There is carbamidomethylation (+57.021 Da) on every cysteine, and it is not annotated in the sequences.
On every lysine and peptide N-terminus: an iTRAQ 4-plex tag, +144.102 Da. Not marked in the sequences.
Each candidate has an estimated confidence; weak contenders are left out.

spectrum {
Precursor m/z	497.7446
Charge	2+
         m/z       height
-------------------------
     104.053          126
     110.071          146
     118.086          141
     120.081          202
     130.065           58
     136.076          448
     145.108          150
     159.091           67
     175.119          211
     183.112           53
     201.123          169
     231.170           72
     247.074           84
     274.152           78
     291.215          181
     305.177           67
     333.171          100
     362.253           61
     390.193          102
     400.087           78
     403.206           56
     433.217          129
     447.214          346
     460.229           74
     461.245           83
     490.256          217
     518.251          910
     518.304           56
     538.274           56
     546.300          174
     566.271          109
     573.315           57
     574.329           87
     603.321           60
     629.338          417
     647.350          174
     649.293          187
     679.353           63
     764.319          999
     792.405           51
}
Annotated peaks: {"imm M": 104.053, "y1": 118.086, "intact tag": 145.108, "y2": 231.170, "internal MD": 247.074, "a2": 305.177, "b2": 333.171, "b3": 390.193, "b4": 447.214, "a5": 490.256, "b5": 518.251, "b6": 649.293, "b7": 764.319}
Peptide call: GMGGAMDLV
How sure: near certain
Not ruled out: none found
Chemical formula: C38[13C]3H71N10[15N]O13S2 | Calculated monoisotopic mass: 993.4745 Da | Precursor mass error: +0.1 ppm | Matched intensity: 51% | Bonds covered: 7 of 8

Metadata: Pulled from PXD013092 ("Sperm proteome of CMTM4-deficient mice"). The sample was taken from Mus musculus. Experimental condition: material: sperm; itraq mix: Cmtm4 knockout and wild type. Protein cleavage by trypsin. The peptides were measured on Q Exactive.